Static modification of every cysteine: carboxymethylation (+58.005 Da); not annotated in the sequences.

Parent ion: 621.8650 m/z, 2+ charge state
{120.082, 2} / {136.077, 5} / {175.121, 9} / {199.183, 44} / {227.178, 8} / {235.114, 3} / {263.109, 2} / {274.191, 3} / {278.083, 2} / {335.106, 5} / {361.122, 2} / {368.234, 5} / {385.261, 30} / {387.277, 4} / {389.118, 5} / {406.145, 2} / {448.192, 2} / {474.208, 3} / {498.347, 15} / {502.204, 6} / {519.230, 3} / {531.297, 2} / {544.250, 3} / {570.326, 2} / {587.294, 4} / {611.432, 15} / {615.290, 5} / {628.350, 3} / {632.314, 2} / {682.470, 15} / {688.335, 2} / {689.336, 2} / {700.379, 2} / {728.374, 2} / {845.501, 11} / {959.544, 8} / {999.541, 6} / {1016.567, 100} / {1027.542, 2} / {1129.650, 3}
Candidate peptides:
  LIGNM(+31.99)ALLPIR | good, 90%
Mods: dioxidation on M5
Formula: C55H99N15O15S
Calculated monoisotopic mass: 1241.7166 Da
Share of listed intensity explained: 84%
Cleavages seen: 9 of 10
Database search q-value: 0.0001
Neutral mass: 1241.715 Da
Stretches of unproven order: P9-I10
Assignments:
ion	m/z
y1	175.12
a2	199.18
b2	227.18
internal-NM(+31.99)	278.08
internal-GNM(+31.99)	335.11
y3-NH3	368.23
y3	385.26
internal-GNM(+31.99)A	406.15
internal-IGNM(+31.99)	448.19
y4	498.35
b5-NH3	544.25
y5	611.43
b6-NH3	615.29
b6	632.31
y6	682.47
b7-NH3	728.37
y7	845.50
y8	959.54
y9-NH3	999.54
y9	1016.57
y10	1129.65

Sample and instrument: The analysed material came from Sus scrofa. Recorded for this sample: material: small intestinal submucosa; treatment: decellularized (commercial). enzyme=trypsin. The mass spectrometer was Orbitrap Fusion.